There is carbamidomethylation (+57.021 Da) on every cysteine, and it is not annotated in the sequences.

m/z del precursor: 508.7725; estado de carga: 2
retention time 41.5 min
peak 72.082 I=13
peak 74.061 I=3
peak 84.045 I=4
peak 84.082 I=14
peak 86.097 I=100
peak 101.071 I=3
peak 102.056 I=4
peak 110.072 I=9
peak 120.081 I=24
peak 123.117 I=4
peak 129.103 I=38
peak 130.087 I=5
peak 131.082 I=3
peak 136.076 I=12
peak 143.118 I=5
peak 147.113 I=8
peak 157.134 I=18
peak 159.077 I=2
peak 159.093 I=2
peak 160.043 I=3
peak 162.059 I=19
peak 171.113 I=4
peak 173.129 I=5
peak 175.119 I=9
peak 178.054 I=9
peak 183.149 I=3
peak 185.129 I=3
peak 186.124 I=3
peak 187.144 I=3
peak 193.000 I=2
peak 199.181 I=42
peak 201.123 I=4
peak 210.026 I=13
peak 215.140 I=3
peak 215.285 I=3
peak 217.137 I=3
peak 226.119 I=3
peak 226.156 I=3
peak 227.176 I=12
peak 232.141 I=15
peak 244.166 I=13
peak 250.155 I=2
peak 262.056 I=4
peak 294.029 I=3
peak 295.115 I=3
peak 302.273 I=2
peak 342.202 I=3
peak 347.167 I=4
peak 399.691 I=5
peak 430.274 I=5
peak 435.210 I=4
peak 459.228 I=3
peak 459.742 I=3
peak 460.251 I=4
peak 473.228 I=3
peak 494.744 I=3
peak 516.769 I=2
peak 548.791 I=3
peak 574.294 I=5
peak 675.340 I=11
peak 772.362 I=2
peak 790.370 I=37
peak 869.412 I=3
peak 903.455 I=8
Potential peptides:
#1 ILN[Deamidated]TNIDGR: confident
Modified residues: deamidation on N3 | Elemental formula: C42H73N13O16 | Source protein: 40S ribosomal protein S18 (Esi_0174_0006, D8LGL2) | Organism: Ectocarpus siliculosus | Order taken from the database: none
Ions assigned: 175.119 [y1], 232.141 [y2], 347.167 [y3], 460.251 [y4], 574.294 [y5], 675.340 [y6], 790.370 [y7], 903.455 [y8], 227.176 [b2], 342.202 [b3], 772.362 [y7-H2O], 199.181 [a2], 74.061 [imm T], 86.097 [imm L/I]

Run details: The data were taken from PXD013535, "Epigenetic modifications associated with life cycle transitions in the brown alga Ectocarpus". The sample was taken from Ectocarpus siliculosus. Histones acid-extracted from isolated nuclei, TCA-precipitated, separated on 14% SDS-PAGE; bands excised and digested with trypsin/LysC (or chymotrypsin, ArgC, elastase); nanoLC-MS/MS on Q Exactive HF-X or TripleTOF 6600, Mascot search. The sample: strain: Ec32; material: histones from isolated nuclei; extract: acid-extracted histones, SDS-PAGE gel band, protease digest. Proteins were digested with trypsin. Instrument = Q Exactive HF-X; fragmentation = HCD.